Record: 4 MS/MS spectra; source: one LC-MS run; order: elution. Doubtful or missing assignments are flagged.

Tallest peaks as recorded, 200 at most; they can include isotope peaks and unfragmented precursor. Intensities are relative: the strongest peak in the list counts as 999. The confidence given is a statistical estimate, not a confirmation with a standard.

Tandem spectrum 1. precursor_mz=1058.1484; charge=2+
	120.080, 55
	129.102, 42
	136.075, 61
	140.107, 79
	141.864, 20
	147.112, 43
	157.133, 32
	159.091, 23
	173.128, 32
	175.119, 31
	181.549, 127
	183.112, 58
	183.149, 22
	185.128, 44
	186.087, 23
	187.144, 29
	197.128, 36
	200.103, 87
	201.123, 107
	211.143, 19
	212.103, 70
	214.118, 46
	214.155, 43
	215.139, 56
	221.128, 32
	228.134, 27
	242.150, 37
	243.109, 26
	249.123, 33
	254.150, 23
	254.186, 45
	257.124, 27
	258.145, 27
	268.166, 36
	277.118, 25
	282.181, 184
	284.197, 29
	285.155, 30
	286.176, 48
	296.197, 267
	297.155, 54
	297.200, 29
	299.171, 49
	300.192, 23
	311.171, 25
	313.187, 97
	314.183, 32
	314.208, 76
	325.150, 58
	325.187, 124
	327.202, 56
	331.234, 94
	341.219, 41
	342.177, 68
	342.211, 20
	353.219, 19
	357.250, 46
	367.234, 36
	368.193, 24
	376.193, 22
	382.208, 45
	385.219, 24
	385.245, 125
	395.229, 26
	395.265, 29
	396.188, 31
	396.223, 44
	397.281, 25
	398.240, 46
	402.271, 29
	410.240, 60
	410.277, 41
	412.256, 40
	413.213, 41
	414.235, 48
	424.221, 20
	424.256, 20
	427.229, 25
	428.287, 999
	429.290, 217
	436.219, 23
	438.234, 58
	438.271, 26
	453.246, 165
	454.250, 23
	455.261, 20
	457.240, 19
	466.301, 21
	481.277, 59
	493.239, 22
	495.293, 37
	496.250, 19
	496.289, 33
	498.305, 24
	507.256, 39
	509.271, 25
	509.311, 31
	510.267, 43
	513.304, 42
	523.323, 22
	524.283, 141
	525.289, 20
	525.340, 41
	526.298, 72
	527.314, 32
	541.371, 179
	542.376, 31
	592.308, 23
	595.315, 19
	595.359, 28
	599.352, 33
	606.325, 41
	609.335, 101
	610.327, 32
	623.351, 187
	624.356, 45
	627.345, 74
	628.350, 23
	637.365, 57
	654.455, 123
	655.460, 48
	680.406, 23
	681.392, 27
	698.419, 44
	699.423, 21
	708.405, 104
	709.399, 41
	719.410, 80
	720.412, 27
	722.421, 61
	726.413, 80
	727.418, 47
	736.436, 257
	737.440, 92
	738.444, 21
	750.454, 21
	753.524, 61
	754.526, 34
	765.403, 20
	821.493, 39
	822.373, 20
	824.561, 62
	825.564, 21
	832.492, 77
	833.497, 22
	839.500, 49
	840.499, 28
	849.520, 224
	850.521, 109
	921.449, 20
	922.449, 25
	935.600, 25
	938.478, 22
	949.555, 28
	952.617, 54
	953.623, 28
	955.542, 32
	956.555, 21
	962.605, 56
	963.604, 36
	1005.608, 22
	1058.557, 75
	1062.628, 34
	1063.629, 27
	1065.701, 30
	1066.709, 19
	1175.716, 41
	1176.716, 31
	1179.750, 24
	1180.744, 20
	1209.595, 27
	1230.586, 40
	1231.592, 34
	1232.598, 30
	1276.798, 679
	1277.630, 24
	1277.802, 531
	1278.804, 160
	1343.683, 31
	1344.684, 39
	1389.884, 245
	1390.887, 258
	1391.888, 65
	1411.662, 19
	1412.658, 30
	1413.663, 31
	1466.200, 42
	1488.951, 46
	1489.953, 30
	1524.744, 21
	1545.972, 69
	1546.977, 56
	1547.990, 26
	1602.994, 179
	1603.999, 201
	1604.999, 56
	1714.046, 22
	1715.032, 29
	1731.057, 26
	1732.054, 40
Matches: {"VTIAQGGVLPNIQAVLLPK[Propionyl]K": "90%"}
Modified residues: propionylation on K19
Peak annotations: 147.112 y1, 331.234 y2, 428.287 y3, 541.371 y4, 654.455 y5, 753.524 y6, 824.561 y7, 952.617 y8, 1065.701 y9, 1179.750 y10, 1276.798 y11, 1389.884 y12, 1488.951 y13, 1545.972 y14, 1602.994 y15, 1731.057 y16, 201.123 b2, 314.208 b3, 385.245 b4, 513.304 b5, 627.345 b7, 726.413 b8, 839.500 b9, 129.102 y1-18, 410.277 y3-18, 935.600 y8-17, 183.112 b2-18, 296.197 b3-18, 367.234 b4-18, 495.293 b5-18, 609.335 b7-18, 708.405 b8-18, 821.493 b9-18, 173.128 a2, 357.250 a4, 599.352 a7, 698.419 a8, 157.133 internal IA-28, 183.149 internal LP-28, 185.128 internal IA, 186.087 internal QG, 187.144 internal TI-28, 197.128 internal TI-18, 200.103 internal AQ, 211.143 internal LP, 212.103 internal PN, 214.118 internal GGV, 214.155 internal IQ-28, 215.139 internal TI, 228.134 internal NI, 242.150 internal IQ, 243.109 internal QGG, 254.186 internal PK[Propionyl]-28, 257.124 internal AQG, 268.166 internal TIA-18, 282.181 internal PK[Propionyl], 284.197 internal AVL, 286.176 internal TIA, 299.171 internal QAV, 313.187 internal IAQ, 325.187 internal LPN, 327.202 internal GGVL, 342.177 internal QGGV, 395.265 internal LPK[Propionyl], 397.281 internal AVLL, 412.256 internal IQAV, 414.235 internal TIAQ, 424.256 internal VLPN, 427.229 internal NIQA, 438.271 internal LPNI, 453.246 internal PNIQ, 524.283 internal PNIQA, 623.351 internal PNIQAV, 297.200 b3-18 isotope, 429.290 y3 isotope, 454.250 internal PNIQ isotope, 525.289 internal PNIQA isotope, 542.376 y4 isotope, 624.356 internal PNIQAV isotope, 628.350 b7 isotope, 655.460 y5 isotope, 699.423 a8 isotope, 727.418 b8 isotope, 754.526 y6 isotope, 825.564 y7 isotope, 840.499 b9 isotope, 953.623 y8 isotope, 1066.709 y9 isotope, 1180.744 y10 isotope, 1277.802 y11 isotope, 1278.804 y11 2nd isotope, 1390.887 y12 isotope, 1391.888 y12 2nd isotope, 1489.953 y13 isotope, 1546.977 y14 isotope, 1547.990 y14 2nd isotope, 1603.999 y15 isotope, 1604.999 y15 2nd isotope, 1732.054 y16 isotope

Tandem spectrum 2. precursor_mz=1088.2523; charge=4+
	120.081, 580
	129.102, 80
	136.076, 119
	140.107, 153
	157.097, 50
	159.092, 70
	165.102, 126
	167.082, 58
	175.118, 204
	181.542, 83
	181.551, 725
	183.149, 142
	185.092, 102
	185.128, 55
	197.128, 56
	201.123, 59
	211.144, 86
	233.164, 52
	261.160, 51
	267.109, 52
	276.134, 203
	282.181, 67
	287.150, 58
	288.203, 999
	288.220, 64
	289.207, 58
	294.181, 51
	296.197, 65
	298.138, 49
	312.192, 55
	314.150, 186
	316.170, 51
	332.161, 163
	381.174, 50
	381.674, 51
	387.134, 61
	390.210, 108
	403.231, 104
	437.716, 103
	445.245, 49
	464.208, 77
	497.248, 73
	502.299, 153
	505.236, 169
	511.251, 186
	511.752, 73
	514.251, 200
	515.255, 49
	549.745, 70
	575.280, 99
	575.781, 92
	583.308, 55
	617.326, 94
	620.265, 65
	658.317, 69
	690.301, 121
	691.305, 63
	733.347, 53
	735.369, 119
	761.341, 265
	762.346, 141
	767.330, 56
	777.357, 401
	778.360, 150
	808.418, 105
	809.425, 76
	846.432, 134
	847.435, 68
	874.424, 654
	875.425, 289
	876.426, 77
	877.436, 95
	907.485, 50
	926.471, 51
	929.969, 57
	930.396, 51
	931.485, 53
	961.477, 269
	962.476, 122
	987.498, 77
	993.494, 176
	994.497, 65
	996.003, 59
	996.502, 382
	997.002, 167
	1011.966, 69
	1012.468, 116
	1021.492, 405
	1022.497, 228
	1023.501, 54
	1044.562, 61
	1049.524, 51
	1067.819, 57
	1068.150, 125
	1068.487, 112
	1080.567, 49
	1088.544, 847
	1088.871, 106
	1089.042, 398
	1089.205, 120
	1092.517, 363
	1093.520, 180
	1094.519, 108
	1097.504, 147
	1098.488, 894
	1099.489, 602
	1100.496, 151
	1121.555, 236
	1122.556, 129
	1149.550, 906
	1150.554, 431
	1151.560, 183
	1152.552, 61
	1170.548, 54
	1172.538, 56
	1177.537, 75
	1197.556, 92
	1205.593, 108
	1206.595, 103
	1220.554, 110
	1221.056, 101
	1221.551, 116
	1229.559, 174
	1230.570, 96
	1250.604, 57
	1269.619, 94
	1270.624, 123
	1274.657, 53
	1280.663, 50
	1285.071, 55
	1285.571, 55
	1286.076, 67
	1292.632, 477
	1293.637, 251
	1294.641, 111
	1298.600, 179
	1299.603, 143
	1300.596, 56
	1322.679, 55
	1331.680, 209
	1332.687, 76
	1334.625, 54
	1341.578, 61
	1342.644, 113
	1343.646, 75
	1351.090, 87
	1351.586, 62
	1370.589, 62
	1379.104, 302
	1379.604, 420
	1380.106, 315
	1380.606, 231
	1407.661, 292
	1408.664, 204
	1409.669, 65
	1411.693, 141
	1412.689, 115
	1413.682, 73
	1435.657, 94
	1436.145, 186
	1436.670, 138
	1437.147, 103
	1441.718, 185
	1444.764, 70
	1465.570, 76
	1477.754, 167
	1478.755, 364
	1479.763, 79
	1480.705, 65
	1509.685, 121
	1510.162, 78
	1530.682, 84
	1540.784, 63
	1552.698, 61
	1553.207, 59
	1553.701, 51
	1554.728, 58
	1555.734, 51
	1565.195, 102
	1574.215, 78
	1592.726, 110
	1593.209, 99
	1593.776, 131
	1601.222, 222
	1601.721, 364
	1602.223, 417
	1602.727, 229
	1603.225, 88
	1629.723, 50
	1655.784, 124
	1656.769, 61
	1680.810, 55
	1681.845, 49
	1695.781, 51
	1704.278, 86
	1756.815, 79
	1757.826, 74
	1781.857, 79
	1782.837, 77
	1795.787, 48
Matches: {"FRC[Carbamidomethyl]PEALFQPSFLGMESC[Carbamidomethyl]GIHETTFNSIMK[Carbamidomethyl]C[Carbamidomethyl]DVDIR": "55%", "FRC[Carbamidomethyl]PEALFQPSFLGMESC[Carbamidomethyl]GIHETTFNSIM[Carbamidomethyl]KC[Carbamidomethyl]DVDIR": "20%"}
Localization is not certain.
Peak annotations, taking the likeliest candidate: 175.118 y1, 288.203 y2, 403.231 y3, 502.299 y4, 617.326 y5, 777.357 y6, 1407.661 y11, 1554.728 y12, 1655.784 y13, 1756.815 y14, 1011.966 y16^2, 1220.554 y20^2, 1285.071 y21^2, 1379.104 y23^2, 1435.657 y24^2, 1552.698 y26^2, 1601.222 y27^2, 1067.819 y27^3, 464.208 b3, 690.301 b5, 761.341 b6, 381.174 b6^2, 874.424 b7, 437.716 b7^2, 1021.492 b8, 511.251 b8^2, 1149.550 b9, 575.280 b9^2, 1480.705 b12, 1593.776 b13, 1781.857 b15, 1341.578 y22-18^2, 1370.589 y23-17^2, 1592.726 y27-17^2, 287.150 b2-17, 658.317 b11-18^2, 733.347 a6, 846.432 a7, 993.494 a8, 1121.555 a9, 157.097 internal PS-28, 167.082 internal PS-18, 185.092 internal PS, 185.128 internal AL, 201.123 internal SI, 233.164 internal LF-28, 261.160 internal LF, 267.109 internal HE, 276.134 internal FQ, 298.138 internal PEA, 314.150 internal PSF-18, 332.161 internal PSF, 387.134 internal C[Carbamidomethyl]PE, 445.245 internal PSFL, 120.081 immonium F, 289.207 y2 isotope, 511.752 b8^2 isotope, 575.781 b9^2 isotope, 691.305 b5 isotope, 762.346 b6 isotope, 778.360 y6 isotope, 847.435 a7 isotope, 875.425 b7 isotope, 876.426 b7 2nd isotope, 994.497 a8 isotope, 1012.468 y16^2 isotope, 1022.497 b8 isotope, 1023.501 b8 2nd isotope, 1068.150 y27^3 isotope, 1068.487 y27^3 2nd isotope, 1122.556 a9 isotope, 1150.554 b9 isotope, 1151.560 b9 2nd isotope, 1221.056 y20^2 isotope, 1221.551 y20^2 2nd isotope, 1285.571 y21^2 isotope, 1286.076 y21^2 2nd isotope, 1379.604 y23^2 isotope, 1380.106 y23^2 2nd isotope, 1380.606 y23^2 3rd isotope, 1408.664 y11 isotope, 1409.669 y11 2nd isotope, 1553.207 y26^2 isotope, 1553.701 y26^2 2nd isotope, 1555.734 y12 isotope, 1601.721 y27^2 isotope, 1602.223 y27^2 2nd isotope, 1602.727 y27^2 3rd isotope, 1757.826 y14 isotope

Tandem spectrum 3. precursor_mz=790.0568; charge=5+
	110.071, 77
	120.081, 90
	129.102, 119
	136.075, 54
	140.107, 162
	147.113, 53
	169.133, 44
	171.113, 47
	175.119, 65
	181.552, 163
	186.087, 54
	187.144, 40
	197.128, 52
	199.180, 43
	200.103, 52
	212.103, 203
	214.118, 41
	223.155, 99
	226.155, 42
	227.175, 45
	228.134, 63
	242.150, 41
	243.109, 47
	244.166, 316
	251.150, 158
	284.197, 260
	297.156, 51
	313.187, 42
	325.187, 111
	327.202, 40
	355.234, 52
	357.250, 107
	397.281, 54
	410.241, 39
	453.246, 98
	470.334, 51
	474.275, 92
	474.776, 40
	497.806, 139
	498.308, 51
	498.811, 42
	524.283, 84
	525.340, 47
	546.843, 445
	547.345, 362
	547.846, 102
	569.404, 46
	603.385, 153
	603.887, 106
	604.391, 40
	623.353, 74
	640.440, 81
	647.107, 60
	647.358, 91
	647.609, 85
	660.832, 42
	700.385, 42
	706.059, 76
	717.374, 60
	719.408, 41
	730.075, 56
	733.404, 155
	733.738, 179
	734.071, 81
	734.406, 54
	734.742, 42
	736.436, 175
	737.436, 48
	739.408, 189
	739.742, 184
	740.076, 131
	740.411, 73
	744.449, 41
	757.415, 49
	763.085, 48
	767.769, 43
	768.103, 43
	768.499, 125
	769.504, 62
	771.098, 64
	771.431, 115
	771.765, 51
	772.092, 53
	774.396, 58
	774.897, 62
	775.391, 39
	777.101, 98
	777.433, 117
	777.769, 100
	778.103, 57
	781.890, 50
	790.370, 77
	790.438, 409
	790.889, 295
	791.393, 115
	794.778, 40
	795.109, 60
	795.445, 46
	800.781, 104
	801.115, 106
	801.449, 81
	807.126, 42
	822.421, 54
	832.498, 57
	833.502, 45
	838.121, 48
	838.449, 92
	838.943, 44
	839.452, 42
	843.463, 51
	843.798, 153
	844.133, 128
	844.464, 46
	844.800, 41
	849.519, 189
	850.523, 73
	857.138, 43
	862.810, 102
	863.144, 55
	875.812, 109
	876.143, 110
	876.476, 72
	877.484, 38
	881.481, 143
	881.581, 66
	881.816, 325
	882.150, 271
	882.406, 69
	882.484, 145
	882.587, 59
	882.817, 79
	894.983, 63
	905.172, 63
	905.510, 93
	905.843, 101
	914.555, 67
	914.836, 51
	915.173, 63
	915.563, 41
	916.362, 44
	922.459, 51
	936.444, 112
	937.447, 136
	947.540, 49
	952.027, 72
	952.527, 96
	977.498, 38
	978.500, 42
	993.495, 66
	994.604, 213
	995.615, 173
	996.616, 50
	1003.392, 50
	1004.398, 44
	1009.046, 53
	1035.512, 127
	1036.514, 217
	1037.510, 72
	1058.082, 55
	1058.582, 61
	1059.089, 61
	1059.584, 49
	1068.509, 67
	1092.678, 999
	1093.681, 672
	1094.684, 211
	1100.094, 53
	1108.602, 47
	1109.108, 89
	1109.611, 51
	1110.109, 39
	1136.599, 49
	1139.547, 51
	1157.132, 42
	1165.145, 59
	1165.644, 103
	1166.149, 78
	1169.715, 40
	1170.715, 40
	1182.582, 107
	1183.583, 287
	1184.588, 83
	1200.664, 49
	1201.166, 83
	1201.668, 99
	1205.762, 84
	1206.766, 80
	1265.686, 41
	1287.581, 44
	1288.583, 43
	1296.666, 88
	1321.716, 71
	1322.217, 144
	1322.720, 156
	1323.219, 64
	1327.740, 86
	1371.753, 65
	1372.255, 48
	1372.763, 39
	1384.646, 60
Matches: {"HLQLAIRN[Deamidated]DEELNKLLGGVTIAQGGVLPNIQAVLLPK": "85%", "HLQ[Deamidated]LAIRNDEELNKLLGGVTIAQGGVLPNIQAVLLPK": "5%"}
Localization is not certain.
Modified residues: deamidation on N8
Peak annotations, taking the likeliest candidate: 147.113 y1, 244.166 y2, 357.250 y3, 470.334 y4, 569.404 y5, 640.440 y6, 768.499 y7, 881.581 y8, 1092.678 y10, 546.843 y10^2, 1205.762 y11, 603.385 y11^2, 994.604 y20^2, 251.150 b2, 947.540 b8, 474.275 b8^2, 660.832 b11^2, 717.374 b12^2, 774.396 b13^2, 838.449 b14^2, 894.983 b15^2, 1058.082 b19^2, 1108.602 b20^2, 739.408 b20^3, 1165.145 b21^2, 777.101 b21^3, 1200.664 b22^2, 800.781 b22^3, 843.463 b23^3, 1321.716 b25^2, 881.481 b25^3, 129.102 y1-18, 226.155 y2-18, 1100.094 b20-17^2, 223.155 a2, 214.118 internal GGV, 228.134 internal LGG, 243.109 internal QGG, 284.197 internal LLG, 313.187 internal QLA, 325.187 internal LPN, 327.202 internal LGGV, 355.234 internal LQL, 397.281 internal AVLL, 453.246 internal PNIQ, 524.283 internal PNIQA, 623.353 internal PNIQAV, 110.071 immonium H, 474.776 b8^2 isotope, 547.345 y10^2 isotope, 547.846 y10^2 2nd isotope, 603.887 y11^2 isotope, 604.391 y11^2 2nd isotope, 739.742 b20^3 isotope, 740.076 b20^3 2nd isotope, 740.411 b20^3 3rd isotope, 769.504 y7 isotope, 774.897 b13^2 isotope, 777.433 b21^3 isotope, 777.769 b21^3 2nd isotope, 778.103 b21^3 3rd isotope, 801.115 b22^3 isotope, 801.449 b22^3 2nd isotope, 881.816 b25^3 isotope, 882.150 b25^3 2nd isotope, 882.484 b25^3 3rd isotope, 1058.582 b19^2 isotope, 1059.089 b19^2 2nd isotope, 1059.584 b19^2 3rd isotope, 1093.681 y10 isotope, 1094.684 y10 2nd isotope, 1109.108 b20^2 isotope, 1109.611 b20^2 2nd isotope, 1110.109 b20^2 3rd isotope, 1165.644 b21^2 isotope, 1166.149 b21^2 2nd isotope, 1201.166 b22^2 isotope, 1201.668 b22^2 2nd isotope, 1206.766 y11 isotope, 1322.217 b25^2 isotope, 1322.720 b25^2 2nd isotope, 1323.219 b25^2 3rd isotope

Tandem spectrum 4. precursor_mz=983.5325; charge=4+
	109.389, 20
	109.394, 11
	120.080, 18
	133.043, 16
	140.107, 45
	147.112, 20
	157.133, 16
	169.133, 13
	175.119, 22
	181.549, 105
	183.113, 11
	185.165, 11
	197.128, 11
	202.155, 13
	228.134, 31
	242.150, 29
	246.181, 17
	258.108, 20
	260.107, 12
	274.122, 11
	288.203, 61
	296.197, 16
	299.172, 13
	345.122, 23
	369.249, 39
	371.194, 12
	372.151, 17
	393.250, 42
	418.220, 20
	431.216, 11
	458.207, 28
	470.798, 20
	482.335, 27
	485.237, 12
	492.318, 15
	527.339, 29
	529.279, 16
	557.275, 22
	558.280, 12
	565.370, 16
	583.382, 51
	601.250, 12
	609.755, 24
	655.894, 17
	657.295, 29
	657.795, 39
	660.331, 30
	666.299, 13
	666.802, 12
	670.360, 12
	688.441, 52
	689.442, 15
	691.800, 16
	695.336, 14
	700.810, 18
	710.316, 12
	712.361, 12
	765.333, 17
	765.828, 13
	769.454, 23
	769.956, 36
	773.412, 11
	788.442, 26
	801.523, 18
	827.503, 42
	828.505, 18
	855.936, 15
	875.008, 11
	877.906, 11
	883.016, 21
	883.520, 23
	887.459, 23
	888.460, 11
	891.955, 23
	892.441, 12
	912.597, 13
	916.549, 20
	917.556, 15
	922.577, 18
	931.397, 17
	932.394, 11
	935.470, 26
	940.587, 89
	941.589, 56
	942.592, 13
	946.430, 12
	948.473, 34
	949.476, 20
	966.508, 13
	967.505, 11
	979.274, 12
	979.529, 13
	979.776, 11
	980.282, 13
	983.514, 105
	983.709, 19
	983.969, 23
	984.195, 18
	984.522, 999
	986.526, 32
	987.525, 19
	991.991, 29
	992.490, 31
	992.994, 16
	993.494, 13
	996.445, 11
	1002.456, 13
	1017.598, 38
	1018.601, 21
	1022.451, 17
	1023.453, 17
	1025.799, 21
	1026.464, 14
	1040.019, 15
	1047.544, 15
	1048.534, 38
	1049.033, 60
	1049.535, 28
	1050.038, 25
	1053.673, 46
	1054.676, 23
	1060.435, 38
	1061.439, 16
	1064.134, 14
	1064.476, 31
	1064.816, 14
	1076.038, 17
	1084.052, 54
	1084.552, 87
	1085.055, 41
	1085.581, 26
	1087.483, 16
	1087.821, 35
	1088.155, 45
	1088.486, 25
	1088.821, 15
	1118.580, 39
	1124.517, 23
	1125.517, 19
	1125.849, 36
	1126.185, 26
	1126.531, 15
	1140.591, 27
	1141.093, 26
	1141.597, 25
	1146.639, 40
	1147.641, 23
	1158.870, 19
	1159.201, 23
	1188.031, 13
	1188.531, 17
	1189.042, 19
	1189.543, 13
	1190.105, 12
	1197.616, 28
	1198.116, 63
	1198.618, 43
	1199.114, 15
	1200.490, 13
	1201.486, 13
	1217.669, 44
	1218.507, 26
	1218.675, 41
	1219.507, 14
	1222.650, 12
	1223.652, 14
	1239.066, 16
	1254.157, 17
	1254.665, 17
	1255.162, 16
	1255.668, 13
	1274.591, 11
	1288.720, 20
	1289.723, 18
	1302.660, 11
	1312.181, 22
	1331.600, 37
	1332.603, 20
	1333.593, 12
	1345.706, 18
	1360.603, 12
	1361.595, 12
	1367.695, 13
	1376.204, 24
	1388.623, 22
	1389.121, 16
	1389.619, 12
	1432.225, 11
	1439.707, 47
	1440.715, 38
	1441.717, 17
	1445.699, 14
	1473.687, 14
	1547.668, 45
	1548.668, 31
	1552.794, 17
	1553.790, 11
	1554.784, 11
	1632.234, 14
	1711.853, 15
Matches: {"K[Propionyl]K[Propionyl]LTPFIIQENLNLALNSASAIGC[Carbamidomethyl]HVVNIGAEDLR": "80%", "[Propionyl]-KK[Propionyl]LTPFIIQENLNLALNSASAIGC[Carbamidomethyl]HVVNIGAEDLR": "5%"}
Localization is not certain.
Peak annotations, taking the likeliest candidate: 175.119 y1, 288.203 y2, 660.331 y6, 773.412 y7, 887.459 y8, 986.526 y9, 1222.650 y11, 1439.707 y13, 1552.794 y14, 855.936 y16^2, 991.991 y19^2, 1048.534 y20^2, 1084.052 y21^2, 1140.591 y22^2, 1197.616 y23^2, 1254.157 y24^2, 369.249 b2, 482.335 b3, 583.382 b4, 827.503 b6, 940.587 b7, 470.798 b7^2, 1053.673 b8, 527.339 b8^2, 655.894 b10^2, 769.454 b12^2, 883.016 b14^2, 1040.019 y20-17^2, 1302.660 y25-17^2, 565.370 b4-18, 922.577 b7-18, 157.133 a1, 912.597 a7, 979.274 precursor-17^4, 242.150 internal AIG, 258.108 internal GAE, 299.172 internal NLA, 371.194 internal IQE, 372.151 internal QEN, 485.237 internal IQEN, 120.080 immonium F, 133.043 immonium C(cam), 769.956 b12^2 isotope, 828.505 b6 isotope, 883.520 b14^2 isotope, 888.460 y8 isotope, 941.589 b7 isotope, 942.592 b7 2nd isotope, 979.529 precursor-17^4 isotope, 979.776 precursor-17^4 2nd isotope, 987.525 y9 isotope, 992.490 y19^2 isotope, 992.994 y19^2 2nd isotope, 993.494 y19^2 3rd isotope, 1049.033 y20^2 isotope, 1049.535 y20^2 2nd isotope, 1050.038 y20^2 3rd isotope, 1054.676 b8 isotope, 1084.552 y21^2 isotope, 1085.055 y21^2 2nd isotope, 1141.093 y22^2 isotope, 1141.597 y22^2 2nd isotope, 1198.116 y23^2 isotope, 1198.618 y23^2 2nd isotope, 1199.114 y23^2 3rd isotope, 1223.652 y11 isotope, 1254.665 y24^2 isotope, 1255.162 y24^2 2nd isotope, 1255.668 y24^2 3rd isotope, 1440.715 y13 isotope, 1441.717 y13 2nd isotope, 1553.790 y14 isotope, 1554.784 y14 2nd isotope

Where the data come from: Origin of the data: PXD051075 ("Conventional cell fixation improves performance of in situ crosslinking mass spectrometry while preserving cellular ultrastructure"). The study covers Escherichia coli and Homo sapiens. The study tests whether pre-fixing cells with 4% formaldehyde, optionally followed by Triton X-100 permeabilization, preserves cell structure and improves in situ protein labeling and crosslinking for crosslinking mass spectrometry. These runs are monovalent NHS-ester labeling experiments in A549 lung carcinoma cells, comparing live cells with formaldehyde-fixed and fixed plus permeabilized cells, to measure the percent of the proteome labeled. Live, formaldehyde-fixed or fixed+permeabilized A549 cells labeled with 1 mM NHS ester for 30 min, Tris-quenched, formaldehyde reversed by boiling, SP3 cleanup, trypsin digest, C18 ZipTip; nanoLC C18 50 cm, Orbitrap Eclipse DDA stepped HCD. Conditions of this sample: strain: A549; material: cells; treatment: no fixation; dose: 1 mM labeling reagent; time: 30 min labeling; medium: Ham's F-12K with 10% FBS. The proteins underwent trypsin digestion. For these measurements the instrument was Orbitrap Eclipse and fragmentation was done by HCD.